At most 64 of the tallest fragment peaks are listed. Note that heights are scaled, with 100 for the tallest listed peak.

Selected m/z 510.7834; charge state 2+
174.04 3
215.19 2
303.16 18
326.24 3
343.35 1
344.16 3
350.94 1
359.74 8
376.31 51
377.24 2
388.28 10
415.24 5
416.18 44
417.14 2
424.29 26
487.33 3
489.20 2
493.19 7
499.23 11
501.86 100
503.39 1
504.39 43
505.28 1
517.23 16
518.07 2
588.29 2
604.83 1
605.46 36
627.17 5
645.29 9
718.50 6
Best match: (ac)-MELSAAK(tmt), high, 98%
Modified residues: acetylation on the N-terminus and a TMT 6/10/11-plex tag on K7
Elemental formula: C41[13C]4H78N9[15N]O14S
Monoisotopic mass: 1019.5524 Da
Precursor error: -0.2 ppm
Explained intensity: 77%
Cleavages seen: 4 of 6
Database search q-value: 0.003
Interpreted peaks: y1 = 376.31; y4 = 605.46; y5 = 718.50; y5^2 = 359.74; y6^2 = 424.29; b1 = 174.04; b2 = 303.16; b3 = 416.18; b6 = 645.29; y4-NH3 = 588.29; y6-H2O^2 = 415.24; b6-H2O = 627.17; a3 = 388.28; parent-H2O^2 = 501.86; y1 isotope = 377.24; b3 isotope = 417.14

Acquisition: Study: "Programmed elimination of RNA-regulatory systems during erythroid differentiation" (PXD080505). Species listed for the study: Homo sapiens and Mus musculus. Sample conditions: material: sorted blood reticulocytes; method: TMT multiplexed, SPS-MS3 with FAIMS; fraction: BPRP fraction 10. Proteolysis was carried out with trypsin. Fragmentation used: CID. MS2 resolution: low (0.5 m/z tolerance).